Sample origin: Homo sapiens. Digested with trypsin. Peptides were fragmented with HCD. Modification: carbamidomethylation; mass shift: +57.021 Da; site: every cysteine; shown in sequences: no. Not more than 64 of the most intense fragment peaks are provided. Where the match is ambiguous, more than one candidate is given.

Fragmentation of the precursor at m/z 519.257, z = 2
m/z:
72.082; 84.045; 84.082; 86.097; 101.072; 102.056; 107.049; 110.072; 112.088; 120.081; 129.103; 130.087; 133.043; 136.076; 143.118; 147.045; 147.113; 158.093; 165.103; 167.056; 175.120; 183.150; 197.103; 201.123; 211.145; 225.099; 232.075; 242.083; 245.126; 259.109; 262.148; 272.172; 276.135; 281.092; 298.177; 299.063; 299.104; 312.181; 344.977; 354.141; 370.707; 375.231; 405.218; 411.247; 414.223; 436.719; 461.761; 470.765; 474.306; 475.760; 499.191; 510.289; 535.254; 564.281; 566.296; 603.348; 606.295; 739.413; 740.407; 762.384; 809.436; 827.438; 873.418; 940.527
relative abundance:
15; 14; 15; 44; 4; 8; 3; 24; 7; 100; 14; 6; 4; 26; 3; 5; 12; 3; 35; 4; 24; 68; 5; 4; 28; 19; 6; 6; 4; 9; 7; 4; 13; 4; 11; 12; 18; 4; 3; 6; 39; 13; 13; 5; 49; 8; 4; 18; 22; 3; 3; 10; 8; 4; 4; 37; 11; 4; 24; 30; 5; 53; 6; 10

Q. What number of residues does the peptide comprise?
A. Residue count: 9.

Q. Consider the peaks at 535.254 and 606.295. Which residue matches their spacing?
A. They sit 71.041 apart, and that matches alanine (A) (residue mass 71.037).

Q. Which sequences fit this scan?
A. FQGVACLDK
Confidence: 0.99

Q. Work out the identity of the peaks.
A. 72.082 imm V | 84.045 imm Q-NH3 | 84.082 imm K-NH3 | 86.097 imm L/I | 101.072 imm Q | 120.081 imm F | 129.103 y1-H2O | 130.087 y1-NH3 | 133.043 imm C(cam) | 147.113 y1 | 259.109 b2-NH3 | 276.135 b2 | 375.231 y3 | 436.719 y8-H2O 2+ | 535.254 y4 | 606.295 y5 | 762.384 y7 | 873.418 y8-NH3

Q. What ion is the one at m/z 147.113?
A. For m/z 147.113, the assignment is y1: the last residue (K), charge 1+.

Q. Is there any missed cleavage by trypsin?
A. Count: 0.

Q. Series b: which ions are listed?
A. b2.

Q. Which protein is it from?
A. Myeloid cell nuclear differentiation antigen (MNDA, P41218), residues 56 to 64.